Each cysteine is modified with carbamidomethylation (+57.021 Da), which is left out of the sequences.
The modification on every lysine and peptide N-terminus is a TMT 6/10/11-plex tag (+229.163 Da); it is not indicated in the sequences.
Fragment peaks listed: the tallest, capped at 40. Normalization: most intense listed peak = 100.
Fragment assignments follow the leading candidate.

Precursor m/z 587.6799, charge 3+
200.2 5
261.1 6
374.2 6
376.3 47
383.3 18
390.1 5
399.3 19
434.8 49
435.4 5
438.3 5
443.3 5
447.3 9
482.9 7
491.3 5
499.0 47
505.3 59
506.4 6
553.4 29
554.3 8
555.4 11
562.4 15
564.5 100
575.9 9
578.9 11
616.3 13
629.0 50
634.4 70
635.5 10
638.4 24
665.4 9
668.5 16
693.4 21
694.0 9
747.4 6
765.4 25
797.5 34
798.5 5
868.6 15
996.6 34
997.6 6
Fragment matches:
m/z 376.3: y1
m/z 505.3: y2
m/z 634.4: y3
m/z 765.4: y4
m/z 383.3: y4^2
m/z 447.3: y5^2
m/z 482.9: y6^2
m/z 555.4: b3
m/z 668.5: b4
m/z 797.5: b5
m/z 399.3: b5^2
m/z 868.6: b6
m/z 434.8: b6^2
m/z 996.6: b7
m/z 499.0: b7^2
m/z 564.5: b8^2
m/z 629.0: b9^2
m/z 693.4: b10^2
m/z 747.4: y4-18
m/z 438.3: y5-18^2
m/z 506.4: y2 M+1
m/z 635.5: y3 M+1
m/z 798.5: b5 M+1
m/z 997.6: b7 M+1
Candidates, best first: {"IVLLEAQMEEK": "99%"}
Mods: only the fixed ones
Precursor mass error: +1.1 ppm
Matched intensity: 80%
Bonds covered: 8 of 10
Protein: Protein Daple (CCDC88C, Q9P219)
Residues: 979-989
Taxon: Homo sapiens
Precursor neutral mass: 1760.018 Da
Stretches of unproven order: I1-L3

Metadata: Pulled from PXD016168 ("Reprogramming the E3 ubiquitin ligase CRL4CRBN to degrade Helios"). Sample from Homo sapiens. Sample conditions: run type: fraction series; strain: Jurkat; material: cells; health: T-cell acute lymphoblastic leukemia cell line; time: 4 hours; tmt channels: vehicle (DMSO) x3, ALV1 1 µM, ALV2 1 µM; fraction: 3. The protease here was trypsin. Mass spectrometer Orbitrap Fusion Lumos, fragmentation CID. MS2 resolution: low (0.5 m/z tolerance).